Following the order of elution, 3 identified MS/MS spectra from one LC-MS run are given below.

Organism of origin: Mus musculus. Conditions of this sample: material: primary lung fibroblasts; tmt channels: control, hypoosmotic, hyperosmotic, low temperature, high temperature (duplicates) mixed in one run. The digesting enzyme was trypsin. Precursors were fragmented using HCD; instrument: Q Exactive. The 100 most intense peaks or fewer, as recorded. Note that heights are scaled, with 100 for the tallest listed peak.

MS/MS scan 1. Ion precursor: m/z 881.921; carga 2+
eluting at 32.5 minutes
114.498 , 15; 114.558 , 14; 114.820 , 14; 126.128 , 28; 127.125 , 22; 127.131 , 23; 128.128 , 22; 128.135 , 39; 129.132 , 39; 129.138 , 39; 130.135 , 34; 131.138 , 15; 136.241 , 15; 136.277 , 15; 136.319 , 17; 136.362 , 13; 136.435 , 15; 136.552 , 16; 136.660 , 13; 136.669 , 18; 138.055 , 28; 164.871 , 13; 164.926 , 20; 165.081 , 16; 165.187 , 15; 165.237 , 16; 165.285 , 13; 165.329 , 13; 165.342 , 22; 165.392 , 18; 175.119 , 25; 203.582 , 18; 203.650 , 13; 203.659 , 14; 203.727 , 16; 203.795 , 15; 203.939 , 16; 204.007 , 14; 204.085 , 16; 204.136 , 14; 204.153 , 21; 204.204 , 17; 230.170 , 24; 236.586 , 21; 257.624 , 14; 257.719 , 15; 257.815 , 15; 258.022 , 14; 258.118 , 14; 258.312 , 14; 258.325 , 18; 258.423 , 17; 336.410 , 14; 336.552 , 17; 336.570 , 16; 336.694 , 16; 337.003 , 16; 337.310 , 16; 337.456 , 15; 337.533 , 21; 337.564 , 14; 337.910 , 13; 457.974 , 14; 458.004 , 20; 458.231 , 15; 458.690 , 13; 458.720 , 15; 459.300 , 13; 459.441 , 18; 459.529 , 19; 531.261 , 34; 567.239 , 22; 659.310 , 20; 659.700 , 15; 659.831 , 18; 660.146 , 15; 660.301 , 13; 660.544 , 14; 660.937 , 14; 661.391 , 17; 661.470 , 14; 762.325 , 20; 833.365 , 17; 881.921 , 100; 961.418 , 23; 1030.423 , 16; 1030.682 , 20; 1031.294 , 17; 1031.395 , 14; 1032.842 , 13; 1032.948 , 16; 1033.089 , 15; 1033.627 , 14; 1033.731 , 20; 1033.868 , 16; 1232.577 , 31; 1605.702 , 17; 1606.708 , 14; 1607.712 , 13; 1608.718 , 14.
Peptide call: [+229.1629]-GEDC[+57.0215]AAQAQQATQR
Chance of being right: 90%
Other candidates: none close
Molecular formula: C66[13C]4H116N23[15N]O27S
Observed mass: 1761.827 Da
Residues the ladder does not order: G1-D3, C4-A5, A8-Q13
Peak assignments: 175.12 -> y1+, 1232.58 -> y11+, 531.26 -> b3+, 762.33 -> b5+, 833.37 -> b6+, 961.42 -> b7+, 458.23 -> y4-NH3+, 881.92 -> parent++, 230.17 -> cleaved tag, 126.13 -> tag reporter, 127.13 -> tag reporter, 127.13 -> tag reporter, 128.13 -> tag reporter, 128.14 -> tag reporter, 129.13 -> tag reporter, 129.14 -> tag reporter, 130.14 -> tag reporter, 131.14 -> tag reporter

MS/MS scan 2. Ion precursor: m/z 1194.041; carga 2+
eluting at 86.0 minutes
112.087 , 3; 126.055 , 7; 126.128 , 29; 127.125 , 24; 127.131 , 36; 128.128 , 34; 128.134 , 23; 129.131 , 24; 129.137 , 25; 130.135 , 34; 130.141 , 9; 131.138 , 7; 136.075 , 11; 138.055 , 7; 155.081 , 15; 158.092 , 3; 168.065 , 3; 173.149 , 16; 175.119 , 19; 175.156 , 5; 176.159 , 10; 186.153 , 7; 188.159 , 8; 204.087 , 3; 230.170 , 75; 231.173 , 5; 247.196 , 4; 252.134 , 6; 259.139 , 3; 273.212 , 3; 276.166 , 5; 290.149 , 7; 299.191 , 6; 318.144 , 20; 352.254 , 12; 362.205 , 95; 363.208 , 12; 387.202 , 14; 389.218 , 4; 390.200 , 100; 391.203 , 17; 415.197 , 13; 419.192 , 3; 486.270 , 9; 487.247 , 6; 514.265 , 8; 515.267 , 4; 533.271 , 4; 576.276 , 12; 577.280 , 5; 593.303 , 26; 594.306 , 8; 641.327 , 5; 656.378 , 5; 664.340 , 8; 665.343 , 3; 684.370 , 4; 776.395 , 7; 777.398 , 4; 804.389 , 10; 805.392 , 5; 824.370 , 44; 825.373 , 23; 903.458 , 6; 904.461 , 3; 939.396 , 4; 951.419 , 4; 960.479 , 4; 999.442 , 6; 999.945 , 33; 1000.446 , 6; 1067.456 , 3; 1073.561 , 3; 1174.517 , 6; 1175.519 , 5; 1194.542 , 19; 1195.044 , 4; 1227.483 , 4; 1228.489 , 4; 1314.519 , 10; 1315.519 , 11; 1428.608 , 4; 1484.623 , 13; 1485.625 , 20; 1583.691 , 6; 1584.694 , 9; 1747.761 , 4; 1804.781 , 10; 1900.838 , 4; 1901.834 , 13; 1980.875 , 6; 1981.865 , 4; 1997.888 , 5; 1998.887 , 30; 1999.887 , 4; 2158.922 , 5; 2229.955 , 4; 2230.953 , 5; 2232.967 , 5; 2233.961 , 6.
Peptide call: [+229.1629]-C[+57.0215]PPGYVGLSC[+57.0215]QDC[+57.0215]APGYTR
Chance of being right: 99%
Other candidates: none close
Molecular formula: C98[13C]4H156N27[15N]O32S3
Observed mass: 2386.067 Da
Residues the ladder does not order: P3-G4, P15-Y17
Peak assignments: 175.12 -> y1+, 276.17 -> y2+, 593.30 -> y5+, 664.34 -> y6+, 824.37 -> y7+, 939.40 -> y8+, 1067.46 -> y9+, 1227.48 -> y10+, 1314.52 -> y11+, 1484.62 -> y13+, 1583.69 -> y14+, 1900.84 -> y17+, 1997.89 -> y18+, 999.44 -> y18++, 390.20 -> b1+, 641.33 -> b4+, 804.39 -> b5+, 903.46 -> b6+, 960.48 -> b7+, 1073.56 -> b8+, 158.09 -> y1-NH3+, 259.14 -> y2-NH3+, 576.28 -> y5-NH3+, 362.21 -> a1+, 776.40 -> a5+, 155.08 -> PG internal, 252.13 -> PPG internal, 318.14 -> PGY internal, 415.20 -> PPGY internal, 419.19 -> PGYT internal, 514.27 -> PPGYV internal, 112.09 -> imm R-NH3, 136.08 -> imm Y, 230.17 -> cleaved tag, 126.13 -> tag reporter, 127.13 -> tag reporter, 127.13 -> tag reporter, 128.13 -> tag reporter, 128.13 -> tag reporter, 129.13 -> tag reporter, 129.14 -> tag reporter, 130.14 -> tag reporter, 130.14 -> tag reporter, 131.14 -> tag reporter, 231.17 -> cleaved tag 13C, 363.21 -> a1+ 13C, 391.20 -> b1+ 13C, 515.27 -> PPGYV internal 13C, 577.28 -> y5-NH3+ 13C, 594.31 -> y5+ 13C, 665.34 -> y6+ 13C, 777.40 -> a5+ 13C, 805.39 -> b5+ 13C, 825.37 -> y7+ 13C, 904.46 -> b6+ 13C, 1228.49 -> y10+ 13C, 1315.52 -> y11+ 13C, 1485.63 -> y13+ 13C, 1584.69 -> y14+ 13C

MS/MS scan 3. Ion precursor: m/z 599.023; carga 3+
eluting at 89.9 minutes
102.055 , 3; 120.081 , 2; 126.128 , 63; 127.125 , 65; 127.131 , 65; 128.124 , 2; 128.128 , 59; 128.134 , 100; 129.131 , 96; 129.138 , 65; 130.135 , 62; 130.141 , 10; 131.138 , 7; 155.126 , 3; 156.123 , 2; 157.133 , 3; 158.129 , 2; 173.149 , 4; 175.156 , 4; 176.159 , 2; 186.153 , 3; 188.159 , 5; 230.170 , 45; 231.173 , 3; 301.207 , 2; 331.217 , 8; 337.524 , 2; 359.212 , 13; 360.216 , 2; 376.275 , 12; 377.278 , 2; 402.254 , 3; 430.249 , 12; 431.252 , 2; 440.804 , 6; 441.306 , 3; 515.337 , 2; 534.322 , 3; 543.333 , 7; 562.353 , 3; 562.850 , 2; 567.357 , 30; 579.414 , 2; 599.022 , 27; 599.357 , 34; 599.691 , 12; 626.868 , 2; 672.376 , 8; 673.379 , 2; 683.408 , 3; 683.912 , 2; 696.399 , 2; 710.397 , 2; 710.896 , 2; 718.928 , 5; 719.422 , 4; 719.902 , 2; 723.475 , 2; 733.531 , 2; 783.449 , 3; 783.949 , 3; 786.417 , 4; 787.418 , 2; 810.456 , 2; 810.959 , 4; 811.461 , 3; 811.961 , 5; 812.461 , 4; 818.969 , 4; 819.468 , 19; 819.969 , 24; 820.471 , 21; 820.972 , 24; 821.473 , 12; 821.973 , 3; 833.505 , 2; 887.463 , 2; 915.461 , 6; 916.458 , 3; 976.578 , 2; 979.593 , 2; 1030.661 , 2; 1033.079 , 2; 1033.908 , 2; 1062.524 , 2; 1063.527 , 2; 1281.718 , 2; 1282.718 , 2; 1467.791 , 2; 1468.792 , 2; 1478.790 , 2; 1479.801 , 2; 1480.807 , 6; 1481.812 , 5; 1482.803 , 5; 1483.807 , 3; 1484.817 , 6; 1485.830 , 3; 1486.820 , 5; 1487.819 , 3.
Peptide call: [+229.1629]-EALENEFK[+229.1629]K[+229.1629]
Chance of being right: 99%
Other candidates: none close
Molecular formula: C73[13C]12H138N15[15N]3O23
Observed mass: 1794.047 Da
Residues the ladder does not order: none
Peak assignments: 376.28 -> y1+, 733.53 -> y2+, 440.80 -> y3++, 626.87 -> y6++, 683.41 -> y7++, 718.93 -> y8++, 359.21 -> b1+, 430.25 -> b2+, 543.33 -> b3+, 672.38 -> b4+, 786.42 -> b5+, 915.46 -> b6+, 1062.52 -> b7+, 710.40 -> b8++, 331.22 -> a1+, 402.25 -> a2+, 515.34 -> a3+, 887.46 -> a6+, 599.02 -> parent+++, 102.06 -> imm E, 120.08 -> imm F, 230.17 -> cleaved tag, 126.13 -> tag reporter, 127.13 -> tag reporter, 127.13 -> tag reporter, 128.12 -> tag reporter, 128.13 -> tag reporter, 128.13 -> tag reporter, 129.13 -> tag reporter, 129.14 -> tag reporter, 130.14 -> tag reporter, 130.14 -> tag reporter, 131.14 -> tag reporter, 231.17 -> cleaved tag 13C, 360.22 -> b1+ 13C, 377.28 -> y1+ 13C, 431.25 -> b2+ 13C, 441.31 -> y3++ 13C, 599.36 -> parent+++ 13C, 599.69 -> parent+++ 13C2, 673.38 -> b4+ 13C, 683.91 -> y7++ 13C, 710.90 -> b8++ 13C, 787.42 -> b5+ 13C, 916.46 -> b6+ 13C, 1063.53 -> b7+ 13C